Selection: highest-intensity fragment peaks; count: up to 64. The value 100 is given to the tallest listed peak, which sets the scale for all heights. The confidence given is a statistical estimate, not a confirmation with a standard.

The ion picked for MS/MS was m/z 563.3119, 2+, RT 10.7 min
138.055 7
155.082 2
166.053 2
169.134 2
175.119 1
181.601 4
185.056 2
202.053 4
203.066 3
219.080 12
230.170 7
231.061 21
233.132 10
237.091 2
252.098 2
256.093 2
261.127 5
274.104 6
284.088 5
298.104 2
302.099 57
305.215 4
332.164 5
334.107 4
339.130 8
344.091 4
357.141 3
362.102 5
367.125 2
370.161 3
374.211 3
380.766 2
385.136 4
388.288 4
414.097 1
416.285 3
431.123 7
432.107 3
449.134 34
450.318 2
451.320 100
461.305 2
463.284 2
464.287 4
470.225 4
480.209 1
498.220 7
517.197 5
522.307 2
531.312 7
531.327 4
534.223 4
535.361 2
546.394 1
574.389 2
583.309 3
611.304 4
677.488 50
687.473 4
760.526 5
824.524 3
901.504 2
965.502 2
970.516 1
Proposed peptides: {"DDAM[+15.9949]LLK[+304.2071]": "90%"}
Modified residues: oxidation on M4 and a TMTpro tag on K7
Calculated monoisotopic mass: 1124.6072 Da
Error: +1.8 ppm
Matched intensity: 75%
Bonds covered: 4 of 6
Precursor neutral mass: 1124.609 Da
Order not fixed by the main ion series: none
Assigned peaks: y1 (451.32); b3 (302.10); y3 (677.49); b4 (449.13); b2 (231.06); int. AM[+15.9949] (219.08); int. M[+15.9949]L-CO (233.13); b4-H2O (431.12); b5-CH4SO (498.22); p-CH4SO++ (531.31); a3 (274.10); int. M[+15.9949]L (261.13); b3-H2O (284.09); y4-CH4SO (760.53); int. AM[+15.9949]L (332.16); b4-CH4SO (385.14); int. DAM[+15.9949] (334.11); b6-CH4SO (611.30); tag ion (305.22); a2 (203.07); int. M[+15.9949]LL (374.21); y4 (824.52); y2-H2O (546.39)

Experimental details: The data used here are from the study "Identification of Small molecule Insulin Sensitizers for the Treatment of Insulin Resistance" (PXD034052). Material from Mus musculus was analysed. The sample: multiplex: pooled TMTpro-16plex channels of mixed experimental conditions. Digested with trypsin. The peptide ions were fragmented by HCD; the mass spectrometer was Orbitrap Eclipse.